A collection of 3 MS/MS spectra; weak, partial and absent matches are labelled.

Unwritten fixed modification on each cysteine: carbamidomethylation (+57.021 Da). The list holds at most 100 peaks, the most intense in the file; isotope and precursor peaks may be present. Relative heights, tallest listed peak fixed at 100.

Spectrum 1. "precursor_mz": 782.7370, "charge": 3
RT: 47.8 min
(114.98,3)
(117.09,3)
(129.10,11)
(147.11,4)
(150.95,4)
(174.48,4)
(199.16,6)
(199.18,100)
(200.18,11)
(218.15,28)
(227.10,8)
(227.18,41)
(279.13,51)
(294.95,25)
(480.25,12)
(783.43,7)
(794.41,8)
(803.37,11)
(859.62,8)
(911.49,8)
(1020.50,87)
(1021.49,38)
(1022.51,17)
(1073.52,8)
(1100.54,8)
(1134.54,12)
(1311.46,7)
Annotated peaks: nothing assigned
Candidate peptides: none found

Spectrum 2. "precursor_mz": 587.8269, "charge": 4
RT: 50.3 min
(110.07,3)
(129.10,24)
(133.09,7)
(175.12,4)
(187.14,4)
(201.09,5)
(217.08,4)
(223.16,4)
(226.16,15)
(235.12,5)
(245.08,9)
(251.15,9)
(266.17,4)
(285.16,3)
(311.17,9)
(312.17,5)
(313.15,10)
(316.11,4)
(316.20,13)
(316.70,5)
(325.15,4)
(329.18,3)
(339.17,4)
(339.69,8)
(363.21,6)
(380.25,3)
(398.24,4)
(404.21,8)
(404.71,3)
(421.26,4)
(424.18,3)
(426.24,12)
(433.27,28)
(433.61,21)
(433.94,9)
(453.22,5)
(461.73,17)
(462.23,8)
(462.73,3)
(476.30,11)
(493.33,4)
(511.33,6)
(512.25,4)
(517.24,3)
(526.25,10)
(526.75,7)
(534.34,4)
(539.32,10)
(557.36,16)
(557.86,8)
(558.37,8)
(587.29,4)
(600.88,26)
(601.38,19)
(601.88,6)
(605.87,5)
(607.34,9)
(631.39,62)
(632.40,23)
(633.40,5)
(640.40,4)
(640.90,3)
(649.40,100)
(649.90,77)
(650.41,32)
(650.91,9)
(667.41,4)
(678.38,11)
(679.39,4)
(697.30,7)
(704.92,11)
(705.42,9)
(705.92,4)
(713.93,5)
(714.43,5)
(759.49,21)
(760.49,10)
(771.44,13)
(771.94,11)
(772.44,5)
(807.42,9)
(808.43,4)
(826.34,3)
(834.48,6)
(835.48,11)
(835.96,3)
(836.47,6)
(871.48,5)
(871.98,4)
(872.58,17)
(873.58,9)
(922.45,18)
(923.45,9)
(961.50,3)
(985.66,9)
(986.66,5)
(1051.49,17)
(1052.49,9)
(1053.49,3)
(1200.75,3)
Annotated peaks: imm(H) at 110.07; y(1) at 175.12; internal AE at 201.09; internal ED-CO at 217.08; internal HL-CO at 223.16; b(2) at 226.16; internal PH at 235.12; internal ED at 245.08; internal HL at 251.15; internal PSGA at 313.15; internal AED at 316.11; y(5)++ at 316.20; y(5)++ 13C at 316.70; internal SGAL at 329.18; b(6)++ at 339.69; b(3) at 363.21; y(6)++ at 380.25; b(7)++ at 404.21; b(7)++ 13C at 404.71; y(3) at 421.26; internal PSGAL at 426.24; y(12)+++ at 433.27; y(12)+++ 13C at 433.61; y(12)+++ 13C2 at 433.94; b(8)++ at 461.73; b(8)++ 13C at 462.23; b(8)++ 13C2 at 462.73; b(4) at 476.30; y(8)++ at 493.33; b(9)-H2O++ at 517.24; b(9)++ at 526.25; b(9)++ 13C at 526.75; y(4) at 534.34; internal PSGALL at 539.32; y(10)++ at 557.36; y(10)++ 13C at 557.86; y(10)++ 13C2 at 558.37; y(11)++ at 600.88; y(11)++ 13C at 601.38; y(11)++ 13C2 at 601.88; b(5) at 607.34; y(5) at 631.39; y(5) 13C at 632.40; y(5) 13C2 at 633.40; y(12)-H2O++ at 640.40; y(12)-H2O++ 13C at 640.90; y(12)++ at 649.40; y(12)++ 13C at 649.90; y(12)++ 13C2 at 650.41; y(12)++ 13C3 at 650.91; b(6) at 678.38; y(13)-H2O++ at 704.92; y(13)-H2O++ 13C at 705.42; y(13)-H2O++ 13C2 at 705.92; y(13)++ at 713.93; y(13)++ 13C at 714.43; y(6) at 759.49; y(6) 13C at 760.49; y(14)++ at 771.44; y(14)++ 13C at 771.94; y(14)++ 13C2 at 772.44; b(7) at 807.42; y(15)++ at 835.96; y(16)++ at 871.48; y(16)++ 13C at 871.98; y(7) at 872.58; y(7) 13C at 873.58; b(8) at 922.45; b(8) 13C at 923.45; y(8) at 985.66; y(8) 13C at 986.66; b(9) at 1051.49; b(9) 13C at 1052.49; b(9) 13C2 at 1053.49; y(11) at 1200.75
Candidate peptides:
1. KPHLMAEDEPSGALLKPLVFR, probability 0.99

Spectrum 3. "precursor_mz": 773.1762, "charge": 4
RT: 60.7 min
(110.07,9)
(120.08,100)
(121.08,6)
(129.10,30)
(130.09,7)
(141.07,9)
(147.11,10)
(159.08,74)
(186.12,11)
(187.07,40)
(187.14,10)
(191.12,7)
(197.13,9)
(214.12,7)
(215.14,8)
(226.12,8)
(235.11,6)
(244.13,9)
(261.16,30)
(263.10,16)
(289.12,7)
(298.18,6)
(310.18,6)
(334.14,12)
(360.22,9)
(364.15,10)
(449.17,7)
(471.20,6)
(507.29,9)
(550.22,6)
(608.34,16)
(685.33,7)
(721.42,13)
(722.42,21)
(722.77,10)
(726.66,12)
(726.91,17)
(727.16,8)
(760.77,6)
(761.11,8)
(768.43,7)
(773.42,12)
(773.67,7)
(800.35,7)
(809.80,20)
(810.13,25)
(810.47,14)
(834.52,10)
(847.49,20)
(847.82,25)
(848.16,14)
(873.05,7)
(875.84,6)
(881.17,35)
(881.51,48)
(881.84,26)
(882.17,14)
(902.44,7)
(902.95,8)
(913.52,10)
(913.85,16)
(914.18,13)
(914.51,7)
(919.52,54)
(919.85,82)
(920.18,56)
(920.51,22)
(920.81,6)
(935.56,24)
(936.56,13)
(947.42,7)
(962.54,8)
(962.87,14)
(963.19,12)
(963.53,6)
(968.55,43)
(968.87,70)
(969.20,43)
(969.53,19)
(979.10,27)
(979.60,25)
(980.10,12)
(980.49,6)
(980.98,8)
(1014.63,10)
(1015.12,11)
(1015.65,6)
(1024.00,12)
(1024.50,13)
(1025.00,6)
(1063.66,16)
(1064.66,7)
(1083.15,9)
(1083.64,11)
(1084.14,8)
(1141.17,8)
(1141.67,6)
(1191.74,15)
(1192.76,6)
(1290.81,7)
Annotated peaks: imm(H) at 110.07; imm(F) at 120.08; imm(F) 13C at 121.08; y(1)-H2O at 129.10; y(1)-NH3 at 130.09; y(1) at 147.11; a(2) at 159.08; internal NV-CO at 186.12; b(2) at 187.07; internal TL-CO at 187.14; internal TL-H2O at 197.13; internal NV at 214.12; internal TL at 215.14; internal FD-CO at 235.11; y(2)-NH3 at 244.13; y(2) at 261.16; internal FD at 263.10; b(3) at 334.14; y(3) at 360.22; internal FDT at 364.15; b(4) at 449.17; internal FDHA at 471.20; y(4) at 507.29; b(5) at 550.22; y(5) at 608.34; y(6) at 721.42; y(25)++++ at 726.66; y(25)++++ 13C at 726.91; y(25)++++ 13C2 at 727.16; y(20)+++ at 760.77; y(20)+++ 13C at 761.11; y(21)+++ at 809.80; y(21)+++ 13C at 810.13; y(21)+++ 13C2 at 810.47; y(22)+++ at 847.49; y(22)+++ 13C at 847.82; y(22)+++ 13C2 at 848.16; y(15)++ at 873.05; y(23)+++ at 881.17; y(23)+++ 13C at 881.51; y(23)+++ 13C2 at 881.84; y(23)+++ 13C3 at 882.17; y(24)+++ at 919.52; y(24)+++ 13C at 919.85; y(24)+++ 13C2 at 920.18; y(24)+++ 13C3 at 920.51; y(8) at 935.56; y(8) 13C at 936.56; y(25)+++ at 968.55; y(25)+++ 13C at 968.87; y(25)+++ 13C2 at 969.20; y(25)+++ 13C3 at 969.53; y(17)++ at 979.10; y(17)++ 13C at 979.60; y(17)++ 13C2 at 980.10; y(9) at 1063.66; y(9) 13C at 1064.66; y(19)++ at 1083.15; y(19)++ 13C at 1083.64; y(19)++ 13C2 at 1084.14; y(10) at 1191.74; y(11) at 1290.81
Candidate peptides:
1. DAFDTLFDHAPDKLNVVKKTLITFVNK, probability 0.90

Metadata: Source species: Homo sapiens. Enzyme: trypsin. Fragmented by HCD.